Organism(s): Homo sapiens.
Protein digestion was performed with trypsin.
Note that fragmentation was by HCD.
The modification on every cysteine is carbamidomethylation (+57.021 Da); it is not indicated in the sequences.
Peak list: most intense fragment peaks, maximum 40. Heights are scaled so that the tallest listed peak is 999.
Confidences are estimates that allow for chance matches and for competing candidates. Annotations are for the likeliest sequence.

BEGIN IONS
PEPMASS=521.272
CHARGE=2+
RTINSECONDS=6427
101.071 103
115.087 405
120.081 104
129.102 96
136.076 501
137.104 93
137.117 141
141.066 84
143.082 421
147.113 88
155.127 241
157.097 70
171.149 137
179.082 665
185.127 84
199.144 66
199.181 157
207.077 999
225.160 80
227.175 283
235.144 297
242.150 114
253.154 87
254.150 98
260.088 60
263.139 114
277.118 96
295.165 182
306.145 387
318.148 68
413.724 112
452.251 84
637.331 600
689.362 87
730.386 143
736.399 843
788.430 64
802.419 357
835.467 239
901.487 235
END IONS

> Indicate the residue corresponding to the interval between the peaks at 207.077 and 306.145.
Between the peaks lies a gap of 99.068, matching valine (V), for which the residue mass is 99.068.

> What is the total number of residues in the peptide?
9 residues in total.

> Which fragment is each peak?
147.113,y1 +K
452.251,y4 +SFA
637.331,y6 +GQ
736.399,y7 +V
835.467,y8 +V
207.077,b1 +[Carbamyl]-Y
306.145,b2 +V
129.102,y1-H2O
179.082,a1
157.097,internal VG
171.149,internal VV-CO
199.144,internal VV
101.071,imm. Q
120.081,imm. F
136.076,imm. Y

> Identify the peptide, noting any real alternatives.
[Carbamyl]-YVVGQSFAK, confident, 99%